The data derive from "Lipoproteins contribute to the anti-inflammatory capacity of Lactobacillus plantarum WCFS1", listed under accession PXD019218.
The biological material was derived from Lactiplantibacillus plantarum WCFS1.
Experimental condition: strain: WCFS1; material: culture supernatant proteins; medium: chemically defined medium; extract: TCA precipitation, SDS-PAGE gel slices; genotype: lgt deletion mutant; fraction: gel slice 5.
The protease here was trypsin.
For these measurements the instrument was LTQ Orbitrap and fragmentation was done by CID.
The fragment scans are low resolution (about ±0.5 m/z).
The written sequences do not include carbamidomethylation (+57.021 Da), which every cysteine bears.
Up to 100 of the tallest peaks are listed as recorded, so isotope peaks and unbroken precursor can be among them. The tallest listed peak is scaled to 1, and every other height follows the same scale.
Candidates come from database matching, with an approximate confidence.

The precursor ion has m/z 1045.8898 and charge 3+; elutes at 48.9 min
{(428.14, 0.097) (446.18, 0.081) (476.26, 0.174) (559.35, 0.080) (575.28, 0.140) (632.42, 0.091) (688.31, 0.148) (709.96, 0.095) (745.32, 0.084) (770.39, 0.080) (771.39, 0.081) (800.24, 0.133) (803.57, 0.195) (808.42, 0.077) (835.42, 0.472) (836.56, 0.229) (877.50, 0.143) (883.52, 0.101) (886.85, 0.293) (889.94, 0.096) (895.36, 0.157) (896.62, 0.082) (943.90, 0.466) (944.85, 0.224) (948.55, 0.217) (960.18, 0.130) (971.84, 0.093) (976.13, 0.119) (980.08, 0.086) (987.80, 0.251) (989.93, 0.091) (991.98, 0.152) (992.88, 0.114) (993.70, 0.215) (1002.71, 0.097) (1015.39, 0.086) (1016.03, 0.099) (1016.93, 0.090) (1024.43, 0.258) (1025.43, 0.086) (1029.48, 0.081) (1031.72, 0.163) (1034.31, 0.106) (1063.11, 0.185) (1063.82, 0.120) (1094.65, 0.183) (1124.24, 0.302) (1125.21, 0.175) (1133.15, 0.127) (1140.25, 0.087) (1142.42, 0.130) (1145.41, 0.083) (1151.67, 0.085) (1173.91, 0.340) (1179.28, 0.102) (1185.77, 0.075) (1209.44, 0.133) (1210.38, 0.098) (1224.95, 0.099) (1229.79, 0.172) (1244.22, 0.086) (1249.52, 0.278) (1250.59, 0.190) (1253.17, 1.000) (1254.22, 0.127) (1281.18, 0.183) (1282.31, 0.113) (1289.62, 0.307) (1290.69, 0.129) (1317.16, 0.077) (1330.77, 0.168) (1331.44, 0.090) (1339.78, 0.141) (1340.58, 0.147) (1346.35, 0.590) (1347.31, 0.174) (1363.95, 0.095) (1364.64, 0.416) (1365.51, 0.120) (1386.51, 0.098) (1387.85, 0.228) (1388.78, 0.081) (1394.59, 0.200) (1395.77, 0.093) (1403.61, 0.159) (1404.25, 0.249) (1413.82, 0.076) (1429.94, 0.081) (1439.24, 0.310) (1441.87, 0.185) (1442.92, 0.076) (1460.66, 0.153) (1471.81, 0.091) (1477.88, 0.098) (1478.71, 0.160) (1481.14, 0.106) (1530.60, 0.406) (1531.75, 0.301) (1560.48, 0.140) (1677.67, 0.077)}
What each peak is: b5-H2O 428.14, b5 446.18, y4 476.26, y5 575.28, y6 688.31, y14²⁺ 803.57, y7 835.42, y7 M+1 836.56, y16²⁺ 895.36, b18²⁺ 943.90, y8 948.55, b21²⁺ 1094.65, y20²⁺ 1124.24, y21²⁺ 1173.91, y22²⁺ 1209.44, y11 1249.52, y11 M+1 1250.59, y23²⁺ 1253.17, b24²⁺ 1281.18, b25²⁺ 1330.77, y12 1364.64, y12 M+1 1365.51, b26²⁺ 1387.85, y26²⁺ 1439.24, y13-NH3 1460.66, b15 1530.60, b15 M+1 1531.75
Top hit: SATADWSAVSLEKLAKLDADDIFLVNSQK (0.99)
Modified residues: none | Elemental formula: C139H223N35O47 | Precursor error: +10.8 ppm | Intensity explained: 43% | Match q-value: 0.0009 | Protein: Iron chelatin ABC transporter, substrate binding protein (fhuD, F9USL7) | Position in protein: 230-258